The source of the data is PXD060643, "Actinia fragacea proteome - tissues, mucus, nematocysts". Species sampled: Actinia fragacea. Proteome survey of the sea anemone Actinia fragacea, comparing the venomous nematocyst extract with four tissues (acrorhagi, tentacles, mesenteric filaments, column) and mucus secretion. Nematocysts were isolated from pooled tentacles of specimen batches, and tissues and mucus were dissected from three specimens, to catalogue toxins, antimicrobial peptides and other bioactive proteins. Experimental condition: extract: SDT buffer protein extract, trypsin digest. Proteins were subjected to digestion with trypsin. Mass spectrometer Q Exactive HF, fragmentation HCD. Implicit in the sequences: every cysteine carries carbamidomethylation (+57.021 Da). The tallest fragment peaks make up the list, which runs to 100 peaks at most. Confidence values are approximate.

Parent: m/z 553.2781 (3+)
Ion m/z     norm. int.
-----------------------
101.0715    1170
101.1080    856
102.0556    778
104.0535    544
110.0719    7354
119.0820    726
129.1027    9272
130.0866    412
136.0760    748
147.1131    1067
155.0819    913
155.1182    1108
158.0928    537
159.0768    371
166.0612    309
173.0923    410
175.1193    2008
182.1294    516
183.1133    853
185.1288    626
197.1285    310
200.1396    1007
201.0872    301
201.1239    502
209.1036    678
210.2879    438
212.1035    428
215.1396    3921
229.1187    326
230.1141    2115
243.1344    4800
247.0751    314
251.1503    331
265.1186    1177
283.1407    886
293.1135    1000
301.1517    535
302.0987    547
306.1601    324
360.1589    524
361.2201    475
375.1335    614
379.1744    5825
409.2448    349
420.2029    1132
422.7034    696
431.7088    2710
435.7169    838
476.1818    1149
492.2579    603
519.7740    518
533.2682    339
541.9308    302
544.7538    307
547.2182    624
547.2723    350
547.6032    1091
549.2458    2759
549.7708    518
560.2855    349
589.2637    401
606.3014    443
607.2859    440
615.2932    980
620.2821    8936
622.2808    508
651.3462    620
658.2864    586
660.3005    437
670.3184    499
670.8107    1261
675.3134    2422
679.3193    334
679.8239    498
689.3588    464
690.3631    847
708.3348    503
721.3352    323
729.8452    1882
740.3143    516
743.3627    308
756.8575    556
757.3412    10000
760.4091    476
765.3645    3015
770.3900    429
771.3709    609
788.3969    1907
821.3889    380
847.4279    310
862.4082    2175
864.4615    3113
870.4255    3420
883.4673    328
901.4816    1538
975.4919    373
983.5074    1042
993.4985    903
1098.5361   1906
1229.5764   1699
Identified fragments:
y1	175.1193
y2	306.1601
y3	420.2029
y4	549.2458
y5	620.2821
y6	757.3412
y6(2+)	379.1744
y7	870.4255
y7(2+)	435.7169
y8	983.5074
y8(2+)	492.2579
y9	1098.5361
y9(2+)	549.7708
y10	1229.5764
y10(2+)	615.2932
y11(2+)	679.3193
y12(2+)	729.8452
y13(2+)	765.3645
b2	200.1396
b5	560.2855
b6	675.3134
b7	788.3969
b8	901.4816
b9(2+)	519.7740
y1-NH3	158.0928
y6-NH3	740.3143
y11-H2O(2+)	670.3184
y11-NH3(2+)	670.8107
y12-NH3(2+)	721.3352
y13-NH3(2+)	756.8575
b2-H2O	182.1294
b2-NH3	183.1133
b6-NH3	658.2864
b7-H2O	770.3900
b7-NH3	771.3709
b8-H2O	883.4673
a1	101.1080
prec-H2O(3+)	547.2723
prec-NH3(3+)	547.6032
internal AT-H2O	155.0819
internal AT	173.0923
internal AE	201.0872
internal DI-CO	201.1239
internal HA	209.1036
internal TQ-H2O	212.1035
internal DI	229.1187
internal TQ	230.1141
internal MD	247.0751
internal IH	251.1503
internal ATQ-H2O	283.1407
internal ATQ	301.1517
internal MDI	360.1589
internal QMD	375.1335
internal TQMD	476.1818
imm. Q	101.0715
imm. E	102.0556
imm. M	104.0535
imm. H	110.0719
y11(2+) iso1	679.8239
Sequence: KATQMDIIHAENMR, 99%
Modifications: none; Chemical formula: C68H116N22O22S2; Bonds covered: 13 of 13; Precursor neutral mass: 1656.812 Da; Residues the ladder does not order: none
Apparently also in the isolation window: LEVNNQYVK, charge 2, m/z 553.80; its peaks: y1 147.1131, b2 243.1344, y3 409.2448, y5 651.3462, y7 864.4615, y8 993.4985